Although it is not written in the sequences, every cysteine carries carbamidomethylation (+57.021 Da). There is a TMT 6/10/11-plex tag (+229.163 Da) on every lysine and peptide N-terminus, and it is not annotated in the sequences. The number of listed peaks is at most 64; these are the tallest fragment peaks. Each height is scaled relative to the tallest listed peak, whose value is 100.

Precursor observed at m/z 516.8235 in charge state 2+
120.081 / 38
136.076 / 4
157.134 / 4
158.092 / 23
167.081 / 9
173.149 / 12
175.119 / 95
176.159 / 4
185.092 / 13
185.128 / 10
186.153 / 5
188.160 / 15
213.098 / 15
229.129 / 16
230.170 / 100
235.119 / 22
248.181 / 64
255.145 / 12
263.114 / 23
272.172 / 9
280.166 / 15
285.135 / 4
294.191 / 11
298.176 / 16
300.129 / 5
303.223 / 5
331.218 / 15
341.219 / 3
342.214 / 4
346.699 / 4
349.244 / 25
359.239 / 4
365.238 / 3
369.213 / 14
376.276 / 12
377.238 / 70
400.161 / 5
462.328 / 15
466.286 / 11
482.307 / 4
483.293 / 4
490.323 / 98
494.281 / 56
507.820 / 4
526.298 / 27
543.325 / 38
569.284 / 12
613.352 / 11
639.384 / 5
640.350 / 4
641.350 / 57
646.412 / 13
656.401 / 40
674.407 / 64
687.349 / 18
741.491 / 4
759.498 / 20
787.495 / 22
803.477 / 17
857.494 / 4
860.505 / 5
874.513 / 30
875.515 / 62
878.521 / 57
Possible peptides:
  FLPSLAR (0.95)
Modified residues: only the fixed ones | Precursor mass error: -0.6 ppm | Bonds covered: 5 of 6 | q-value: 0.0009 | Protein: von Willebrand factor A domain-containing protein 8 (VWA8, A3KMH1) | Residues: 689-695 | Measured neutral mass: 1031.632 Da
Fragment ions:
120.081 / 38 F immonium
136.076 / 4 none
157.134 / 4 LA-28 internal
158.092 / 23 y1-17
167.081 / 9 PS-18 internal
173.149 / 12 none
175.119 / 95 y1
176.159 / 4 none
185.092 / 13 PS internal
185.128 / 10 LA internal
186.153 / 5 none
188.160 / 15 none
213.098 / 15 none
229.129 / 16 y2-17
230.170 / 100 tag ion
235.119 / 22 none
248.181 / 64 none
255.145 / 12 none
263.114 / 23 none
272.172 / 9 none
280.166 / 15 LPS-18 internal
285.135 / 4 none
294.191 / 11 none
298.176 / 16 LPS internal
300.129 / 5 none
303.223 / 5 none
331.218 / 15 none
341.219 / 3 none
342.214 / 4 y3-17
346.699 / 4 none
349.244 / 25 a1
359.239 / 4 y3
365.238 / 3 none
369.213 / 14 PSLA internal
376.276 / 12 none
377.238 / 70 b1
400.161 / 5 none
462.328 / 15 a2
466.286 / 11 none
482.307 / 4 none
483.293 / 4 none
490.323 / 98 b2
494.281 / 56 none
507.820 / 4 prec-18^2
526.298 / 27 y5-17
543.325 / 38 y5
569.284 / 12 none
613.352 / 11 none
639.384 / 5 y6-17
640.350 / 4 none
641.350 / 57 none
646.412 / 13 a4
656.401 / 40 none
674.407 / 64 b4
687.349 / 18 none
741.491 / 4 none
759.498 / 20 a5
787.495 / 22 b5
803.477 / 17 none
857.494 / 4 none
860.505 / 5 none
874.513 / 30 none
875.515 / 62 none
878.521 / 57 none

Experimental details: Sample source (organism): Homo sapiens. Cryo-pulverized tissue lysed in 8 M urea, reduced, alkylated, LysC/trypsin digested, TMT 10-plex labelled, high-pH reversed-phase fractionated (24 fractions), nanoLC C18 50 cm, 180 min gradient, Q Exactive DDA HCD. Conditions of this sample: material: lung tissue; clinical group: never-smoker lung adenocarcinoma without EGFR or ALK alteration; extract: tryptic peptides, high-pH reversed-phase fraction, global proteome; fraction: 2. Enzyme used for proteolysis: trypsin. Data were collected with HCD fragmentation on Q Exactive.